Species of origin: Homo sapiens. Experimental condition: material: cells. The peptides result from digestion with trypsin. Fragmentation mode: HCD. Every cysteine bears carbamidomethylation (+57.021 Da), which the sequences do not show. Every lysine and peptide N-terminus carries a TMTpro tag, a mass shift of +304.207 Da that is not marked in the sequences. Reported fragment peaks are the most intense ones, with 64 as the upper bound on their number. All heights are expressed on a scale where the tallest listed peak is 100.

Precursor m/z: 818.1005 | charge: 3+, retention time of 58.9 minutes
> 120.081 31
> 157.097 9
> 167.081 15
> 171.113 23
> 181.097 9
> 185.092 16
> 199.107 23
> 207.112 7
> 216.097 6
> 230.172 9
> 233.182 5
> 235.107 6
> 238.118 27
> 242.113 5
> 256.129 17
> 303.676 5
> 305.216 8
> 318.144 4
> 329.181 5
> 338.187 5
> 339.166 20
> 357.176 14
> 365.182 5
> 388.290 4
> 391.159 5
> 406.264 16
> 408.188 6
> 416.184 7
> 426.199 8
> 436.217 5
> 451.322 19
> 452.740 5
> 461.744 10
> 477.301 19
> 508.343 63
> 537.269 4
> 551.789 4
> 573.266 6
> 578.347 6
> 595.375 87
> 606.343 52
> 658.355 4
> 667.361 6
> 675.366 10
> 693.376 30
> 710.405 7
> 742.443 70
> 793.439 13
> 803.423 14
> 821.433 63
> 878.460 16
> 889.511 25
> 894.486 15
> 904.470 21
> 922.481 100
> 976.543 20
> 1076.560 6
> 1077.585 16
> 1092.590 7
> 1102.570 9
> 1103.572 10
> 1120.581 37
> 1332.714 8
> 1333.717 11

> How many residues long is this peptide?
Its length is 18 residues.

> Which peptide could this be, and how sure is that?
{"TAESQTPTPSATSFFSGK": "99%"}

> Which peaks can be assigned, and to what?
{"F immonium": 120.081, "PS-CO internal": 157.097, "PS-H2O internal": 167.081, "TP-CO internal": 171.113, "TP-H2O internal": 181.097, "PS internal": 185.092, "TP internal": 199.107, "SF-CO internal": 207.112, "SQ internal": 216.097, "SF internal": 235.107, "PSA-H2O internal": 238.118, "PSA internal": 256.129, "whole tag": 305.216, "TPSA internal": 357.176, "b1": 406.264, "y1": 451.322, "b2": 477.301, "y2": 508.343, "a3": 578.347, "y3": 595.375, "b3": 606.343, "b4-H2O": 675.366, "b4": 693.376, "y4": 742.443, "a5": 793.439, "b5-H2O": 803.423, "b5": 821.433, "y5": 889.511, "a6": 894.486, "b6-H2O": 904.470, "b6": 922.481, "y6": 976.543, "y7": 1077.585, "a8": 1092.590, "b8-H2O": 1102.570, "b8-H2O isotope": 1103.572, "b8": 1120.581, "y10": 1332.714, "y10 isotope": 1333.717}

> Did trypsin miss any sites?
Zero missed sites.